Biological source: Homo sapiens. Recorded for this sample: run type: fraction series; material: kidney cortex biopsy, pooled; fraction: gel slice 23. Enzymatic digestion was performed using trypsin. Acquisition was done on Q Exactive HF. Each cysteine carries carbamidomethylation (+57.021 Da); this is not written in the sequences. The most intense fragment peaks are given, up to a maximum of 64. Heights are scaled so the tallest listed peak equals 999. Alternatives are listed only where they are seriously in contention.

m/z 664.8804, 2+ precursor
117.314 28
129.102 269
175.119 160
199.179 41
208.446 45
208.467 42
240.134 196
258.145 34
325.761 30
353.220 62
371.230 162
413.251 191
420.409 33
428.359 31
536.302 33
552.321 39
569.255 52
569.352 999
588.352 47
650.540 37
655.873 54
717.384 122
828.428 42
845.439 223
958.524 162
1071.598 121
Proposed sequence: EKLIQEGKLDR, probability 99%
Modifications: none
Formula: C57H101N17O19
Calculated monoisotopic mass: 1327.7460 Da
Precursor error: +0.2 ppm
Intensity explained: 43%
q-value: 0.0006
Protein: NADH dehydrogenase [ubiquinone] 1 beta subcomplex subunit 4 (NDUFB4, O95168)
Residues: 113-123
Species: Homo sapiens
Measured neutral mass: 1327.746 Da
Annotated peaks: 175.119: y1, 588.352: y5, 717.384: y6, 845.439: y7, 958.524: y8, 1071.598: y9, 536.302: y9^2+, 258.145: b2, 371.230: b3, 828.428: y7-NH3, 240.134: b2-H2O, 353.220: b3-H2O, 655.873: prec-H2O^2+